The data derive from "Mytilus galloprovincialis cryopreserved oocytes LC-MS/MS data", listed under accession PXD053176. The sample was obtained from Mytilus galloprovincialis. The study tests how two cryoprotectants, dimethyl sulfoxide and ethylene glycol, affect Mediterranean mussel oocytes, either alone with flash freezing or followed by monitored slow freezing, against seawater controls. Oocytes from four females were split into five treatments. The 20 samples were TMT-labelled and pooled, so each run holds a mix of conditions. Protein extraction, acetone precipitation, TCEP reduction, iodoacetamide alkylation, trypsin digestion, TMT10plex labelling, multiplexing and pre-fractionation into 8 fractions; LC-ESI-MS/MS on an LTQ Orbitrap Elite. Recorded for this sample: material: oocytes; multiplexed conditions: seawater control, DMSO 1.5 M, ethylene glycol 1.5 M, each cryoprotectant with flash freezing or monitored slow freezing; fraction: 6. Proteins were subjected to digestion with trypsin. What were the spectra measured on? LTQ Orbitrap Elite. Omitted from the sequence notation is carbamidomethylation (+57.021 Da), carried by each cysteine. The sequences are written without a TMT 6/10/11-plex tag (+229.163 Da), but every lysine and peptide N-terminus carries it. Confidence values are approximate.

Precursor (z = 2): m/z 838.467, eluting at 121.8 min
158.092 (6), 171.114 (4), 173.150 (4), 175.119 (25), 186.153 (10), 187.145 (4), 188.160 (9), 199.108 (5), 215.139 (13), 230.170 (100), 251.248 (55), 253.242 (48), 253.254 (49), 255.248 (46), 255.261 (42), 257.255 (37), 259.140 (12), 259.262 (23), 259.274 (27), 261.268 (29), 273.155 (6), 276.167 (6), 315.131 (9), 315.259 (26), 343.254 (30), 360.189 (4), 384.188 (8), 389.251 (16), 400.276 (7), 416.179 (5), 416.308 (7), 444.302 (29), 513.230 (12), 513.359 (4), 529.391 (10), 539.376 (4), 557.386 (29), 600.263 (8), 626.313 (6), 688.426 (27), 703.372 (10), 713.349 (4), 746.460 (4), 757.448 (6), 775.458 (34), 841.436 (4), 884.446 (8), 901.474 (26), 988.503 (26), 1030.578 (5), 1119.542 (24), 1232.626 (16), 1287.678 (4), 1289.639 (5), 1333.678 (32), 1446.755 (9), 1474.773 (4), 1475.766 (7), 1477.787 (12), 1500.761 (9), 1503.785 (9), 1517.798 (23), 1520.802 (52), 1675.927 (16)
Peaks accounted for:
tag ion	230.170
b5	775.458
y12	1333.678
b1	343.254
b2	444.302
b3	557.386
b4	688.426
a1	315.259
y9	988.503
y8	901.474
y1	175.119
y10	1119.542
y11	1232.626
precursor	1675.927
y3	389.251
y2-NH3	259.140
int(PTGQE)	513.230
y6	703.372
a3	529.391
int(GQE)	315.131
int(PTGQ)	384.188
y8-NH3	884.446
a2	416.308
int(PTGQEI)	626.313
y2	276.167
y1-NH3	158.092
b5-H2O	757.448
b8	1030.578
int(TGQE)	416.179
b3-H2O	539.376
b10	1287.678
Ranking:
#1 LTLMSPTGQEITR, secure, 99%
PTMs: only the fixed ones | Formula: C69[13C]4H127N18[15N]O23S | Theoretical neutral mass: 1674.9177 Da | Cleavages seen: 10 of 12 | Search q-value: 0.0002 | Precursor neutral mass: 1674.919 Da | Order not fixed by the main ion series: P6-T7, Q9-E10